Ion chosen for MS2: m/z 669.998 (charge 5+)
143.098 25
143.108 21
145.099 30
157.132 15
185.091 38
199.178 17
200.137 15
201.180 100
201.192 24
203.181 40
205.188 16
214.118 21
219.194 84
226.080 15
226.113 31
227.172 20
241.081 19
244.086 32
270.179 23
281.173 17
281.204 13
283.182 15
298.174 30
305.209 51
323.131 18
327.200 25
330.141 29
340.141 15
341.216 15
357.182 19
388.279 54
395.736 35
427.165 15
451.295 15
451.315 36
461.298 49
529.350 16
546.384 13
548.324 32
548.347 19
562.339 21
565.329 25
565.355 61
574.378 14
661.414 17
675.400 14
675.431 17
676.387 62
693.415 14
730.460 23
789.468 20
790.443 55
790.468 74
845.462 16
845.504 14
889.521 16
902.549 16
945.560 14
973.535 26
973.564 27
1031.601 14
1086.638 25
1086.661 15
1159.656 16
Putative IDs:
#1 [Acetyl]-AALK[iTRAQ8plex]DQLIVNLLK[iTRAQ8plex]EEQVPQNK[iTRAQ8plex] [0.90]
PTMs: acetylation on the N-terminus, an iTRAQ 8-plex tag on K4, an iTRAQ 8-plex tag on K13 and an iTRAQ 8-plex tag on K21; Elemental formula: C129[13C]21H257N38[15N]3O43; Theoretical neutral mass: 3344.9800 Da; Matched intensity: 36%; Cleavages seen: 9 of 20; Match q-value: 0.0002
Ions assigned: 185.091: b2, 270.179: a3, 283.182: y2 2+, 298.174: b3, 305.209: whole tag, 327.200: IVN internal, 341.216: NLL internal, 395.736: y4 2+, 451.315: y1, 565.355: y2, 661.414: LK[iTRAQ8plex]D internal, 675.400: y3-H2O, 675.431: LK[iTRAQ8plex]E internal, 676.387: y3-NH3, 693.415: y3, 789.468: LK[iTRAQ8plex]DQ internal, 790.468: y4, 845.504: b5, 945.560: a6, 973.564: b6, 1086.638: b7

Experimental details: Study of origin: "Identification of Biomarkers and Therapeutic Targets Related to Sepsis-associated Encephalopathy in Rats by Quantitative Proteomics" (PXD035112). Sampled organism(s): Rattus norvegicus. The proteins had been digested by trypsin. The data come from TripleTOF 5600.